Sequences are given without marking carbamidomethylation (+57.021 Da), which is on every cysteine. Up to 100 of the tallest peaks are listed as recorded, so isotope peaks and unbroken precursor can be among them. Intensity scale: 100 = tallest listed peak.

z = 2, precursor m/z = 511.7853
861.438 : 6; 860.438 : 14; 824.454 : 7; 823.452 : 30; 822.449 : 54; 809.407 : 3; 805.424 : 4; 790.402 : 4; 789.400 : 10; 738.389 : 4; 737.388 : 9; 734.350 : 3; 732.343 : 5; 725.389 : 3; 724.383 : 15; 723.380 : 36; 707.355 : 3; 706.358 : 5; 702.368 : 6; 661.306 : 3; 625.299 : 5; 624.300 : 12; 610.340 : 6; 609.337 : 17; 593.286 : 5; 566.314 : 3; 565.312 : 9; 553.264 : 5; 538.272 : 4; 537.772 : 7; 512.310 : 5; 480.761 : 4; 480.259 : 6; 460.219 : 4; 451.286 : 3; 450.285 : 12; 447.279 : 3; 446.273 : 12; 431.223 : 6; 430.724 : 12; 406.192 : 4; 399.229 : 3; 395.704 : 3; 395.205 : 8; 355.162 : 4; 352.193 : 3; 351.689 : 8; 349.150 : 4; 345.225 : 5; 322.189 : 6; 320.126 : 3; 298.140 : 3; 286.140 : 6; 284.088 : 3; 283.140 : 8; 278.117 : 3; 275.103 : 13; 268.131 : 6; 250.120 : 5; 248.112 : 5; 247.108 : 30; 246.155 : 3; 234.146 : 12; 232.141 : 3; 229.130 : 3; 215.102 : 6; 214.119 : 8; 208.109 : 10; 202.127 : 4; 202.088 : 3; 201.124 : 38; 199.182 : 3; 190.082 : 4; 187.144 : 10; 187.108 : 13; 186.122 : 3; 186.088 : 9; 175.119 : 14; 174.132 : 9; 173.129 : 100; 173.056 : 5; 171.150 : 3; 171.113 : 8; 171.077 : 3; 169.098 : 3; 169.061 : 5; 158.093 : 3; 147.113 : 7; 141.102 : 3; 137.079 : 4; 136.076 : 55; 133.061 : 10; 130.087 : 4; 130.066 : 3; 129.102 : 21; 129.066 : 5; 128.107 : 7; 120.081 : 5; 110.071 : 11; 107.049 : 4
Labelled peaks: 136.08 immonium Y | 137.08 immonium Y 13C | 158.09 y1-NH3 | 171.11 int VA | 173.13 a2 | 174.13 a2 13C | 175.12 y1 | 186.12 int VN-CO | 201.12 b2 | 202.13 b2 13C | 214.12 int VN | 229.13 y2-NH3 | 246.16 y2 | 345.23 y3 | 446.27 y4 | 447.28 y4 13C | 609.34 y5 | 610.34 y5 13C | 706.36 y6-NH3 | 707.36 y6-NH3 13C | 723.38 y6 | 724.38 y6 13C | 725.39 y6 13C2 | 805.42 y7-NH3 | 822.45 y7 | 823.45 y7 13C | 824.45 y7 13C2
Peptide: TVVNYTVAR [99%]
Molecular formula: C45H75N13O14; Theoretical neutral mass: 1021.5556 Da; Share of listed intensity explained: 49%; Bond coverage: 7 of 8; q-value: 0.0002; Protein: RNA helicase (A0A8R1WFB8); Location: 575-583

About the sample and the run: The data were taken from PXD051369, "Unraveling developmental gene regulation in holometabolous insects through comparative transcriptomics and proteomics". The sample derives from Bombyx mori. Conditions of this sample: material: whole animal; time: egg, freshly laid (white); stage: egg. The digestion used trypsin. Instrument used: Orbitrap Exploris 480. Fragmentation used: HCD.